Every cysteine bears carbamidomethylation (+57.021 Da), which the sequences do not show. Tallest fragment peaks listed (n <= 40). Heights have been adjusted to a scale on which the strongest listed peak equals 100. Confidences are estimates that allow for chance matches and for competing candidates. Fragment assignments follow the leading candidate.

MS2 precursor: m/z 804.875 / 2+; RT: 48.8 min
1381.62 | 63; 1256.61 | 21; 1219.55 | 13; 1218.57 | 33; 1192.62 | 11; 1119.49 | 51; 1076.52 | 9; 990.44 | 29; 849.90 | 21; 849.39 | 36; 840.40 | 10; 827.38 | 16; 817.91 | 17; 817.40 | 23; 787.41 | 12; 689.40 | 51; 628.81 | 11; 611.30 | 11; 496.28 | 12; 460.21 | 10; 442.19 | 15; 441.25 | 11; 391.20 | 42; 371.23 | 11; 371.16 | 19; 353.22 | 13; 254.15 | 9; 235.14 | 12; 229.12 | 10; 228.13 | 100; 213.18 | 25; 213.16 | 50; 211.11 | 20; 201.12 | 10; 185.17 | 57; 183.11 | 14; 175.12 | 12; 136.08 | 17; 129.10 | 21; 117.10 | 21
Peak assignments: [(496.28, "y4"), (611.30, "y5 +D"), (827.38, "y7 +TD"), (990.44, "y8 +Y"), (1119.49, "y9 +E"), (1218.57, "y10 +V"), (1381.62, "y11 +Y"), (228.13, "b2 +VQ"), (391.20, "b3 +Y"), (129.10, "y1-H2O"), (211.11, "b2-NH3"), (201.12, "int(VE-CO)"), (229.12, "int(VE)"), (136.08, "Y immonium")]
Putative peptide: VQYVEYTDDTFTK (confidence 99%)
Modifications: none
Chemical formula: C73H105N15O26
Monoisotopic mass: 1607.7355 Da
Explained intensity: 46%
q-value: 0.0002
Source protein: ferroxidase (cp, Q7ZU12)
Protein positions: 424-436
Observed mass: 1607.735 Da
Order taken from the database: V1-Q2, T7-D8, T10-K13

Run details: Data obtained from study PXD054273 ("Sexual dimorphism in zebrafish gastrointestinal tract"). Taxon: Danio rerio. Conditions of this sample: material: gastrointestinal tract. Peptides were produced with trypsin as the protease. Precursors were fragmented using HCD; instrument: Q Exactive HF.